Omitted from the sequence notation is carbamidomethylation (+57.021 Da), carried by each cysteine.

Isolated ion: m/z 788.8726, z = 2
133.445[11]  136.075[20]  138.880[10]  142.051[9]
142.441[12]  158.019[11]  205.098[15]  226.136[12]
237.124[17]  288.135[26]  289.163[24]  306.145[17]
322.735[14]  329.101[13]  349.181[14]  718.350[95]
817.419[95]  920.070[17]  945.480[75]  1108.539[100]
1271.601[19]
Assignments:
- 289.163: y2 +NR
- 718.350: y6
- 817.419: y7 +V
- 945.480: y8 +Q
- 1108.539: y9 +Y
- 1271.601: y10 +Y
- 205.098: b2 +GF
- 306.145: b3 +T
- 288.135: b3-H2O
- 136.075: imm(Y)
Potential peptides:
  GFTYYQVSNLDNR, 0.99
Mods: none
Chemical formula: C70H101N19O23
Calculated monoisotopic mass: 1575.7318 Da
Intensity explained: 78%
Backbone bonds with an ion: 7 of 12
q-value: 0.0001
Precursor neutral mass: 1575.731 Da
Order not fixed by the main ion series: G1-F2, S8-D11, N12-R13

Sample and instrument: Organisms in this study: Spodoptera frugiperda and Trichoplusia ni. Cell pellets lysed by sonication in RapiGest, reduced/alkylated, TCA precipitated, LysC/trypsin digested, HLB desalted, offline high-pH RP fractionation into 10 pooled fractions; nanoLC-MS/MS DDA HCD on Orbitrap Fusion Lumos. Experimental condition: strain: High Five; material: cells; extract: tryptic peptides, high pH reversed-phase prefractionated; method: MaxQuant Andromeda peak list, HCD FTMS. Protease used: trypsin. Multiply charged fragments may be listed at their singly charged m/z, since the data were charge-deconvoluted.